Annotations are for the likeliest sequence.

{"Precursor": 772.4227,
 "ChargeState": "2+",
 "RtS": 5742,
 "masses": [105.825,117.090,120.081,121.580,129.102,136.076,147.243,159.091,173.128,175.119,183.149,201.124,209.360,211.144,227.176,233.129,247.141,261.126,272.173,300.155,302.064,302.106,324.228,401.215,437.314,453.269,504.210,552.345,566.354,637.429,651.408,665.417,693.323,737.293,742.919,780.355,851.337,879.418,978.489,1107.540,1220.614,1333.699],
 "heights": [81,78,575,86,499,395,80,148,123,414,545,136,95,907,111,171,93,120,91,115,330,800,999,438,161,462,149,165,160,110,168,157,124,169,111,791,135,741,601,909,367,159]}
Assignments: 175.119 [y_1 +R], 401.215 [y_3 +PE], 693.323 [y_5 +YE], 780.355 [y_6 +S], 879.418 [y_7 +V], 978.489 [y_8 +V], 1107.540 [y_9 +E], 1220.614 [y_10 +L], 1333.699 [y_11 +L], 211.144 [b_2 +LP], 324.228 [b_3 +L], 437.314 [b_4 +L], 566.354 [b_5 +E], 665.417 [b_6 +V], 183.149 [a_2], 637.429 [a_6], 227.176 [internal LL], 453.269 [internal PLLE], 651.408 [internal PLLEVV], 136.076 [immonium Y]
Rank 1: LPLLEVVSYEPER (0.99)
Modified residues: none
Molecular formula: C71H114N16O22
Calculated monoisotopic mass: 1542.8294 Da
Share of listed intensity explained: 67%
Backbone bonds with an ion: 9 of 12
Measured neutral mass: 1542.831 Da
Stretches of unproven order: L1-P2, Y9-E10, P11-E12

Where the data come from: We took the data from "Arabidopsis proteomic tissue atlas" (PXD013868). Biological source: Arabidopsis thaliana. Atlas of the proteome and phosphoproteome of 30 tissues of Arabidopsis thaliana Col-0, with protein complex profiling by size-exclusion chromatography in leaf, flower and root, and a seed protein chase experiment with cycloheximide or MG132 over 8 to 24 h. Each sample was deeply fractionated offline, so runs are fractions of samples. Sample conditions: strain: Columbia-0; genotype: wild type. Proteolytic enzyme: trypsin. Tandem mass spectra were obtained on Q Exactive HF by means of HCD fragmentation.